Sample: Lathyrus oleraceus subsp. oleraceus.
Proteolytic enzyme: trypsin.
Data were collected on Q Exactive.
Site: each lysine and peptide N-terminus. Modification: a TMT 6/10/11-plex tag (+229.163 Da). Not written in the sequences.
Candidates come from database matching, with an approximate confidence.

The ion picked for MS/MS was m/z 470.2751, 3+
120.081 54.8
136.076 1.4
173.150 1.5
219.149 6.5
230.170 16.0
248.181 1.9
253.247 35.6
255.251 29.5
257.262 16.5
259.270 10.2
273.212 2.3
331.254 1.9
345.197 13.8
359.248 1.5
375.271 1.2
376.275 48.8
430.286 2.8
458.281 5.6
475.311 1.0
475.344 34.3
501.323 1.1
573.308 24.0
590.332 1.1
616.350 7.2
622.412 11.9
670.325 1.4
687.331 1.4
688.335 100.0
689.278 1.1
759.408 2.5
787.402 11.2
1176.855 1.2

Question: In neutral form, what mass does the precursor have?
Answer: Multiplying (m/z − 1.00728) by 3 gives a neutral mass of 1407.803 Da.

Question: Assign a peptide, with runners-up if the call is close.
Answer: DLDDVFVK
Match probability: 0.99

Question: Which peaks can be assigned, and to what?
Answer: 376.275 (y1), 475.344 (y2), 622.412 (y3), 345.197 (b1), 458.281 (b2), 573.308 (b3), 688.335 (b4), 787.402 (b5), 359.248 (y1-17), 670.325 (b4-18), 430.286 (a2), 759.408 (a5), 120.081 (imm. F), 230.170 (intact tag)

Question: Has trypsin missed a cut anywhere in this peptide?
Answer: The peptide contains none.

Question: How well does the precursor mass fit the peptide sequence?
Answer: Calculation gives m/z 470.2745, hence an error of +1.4 ppm.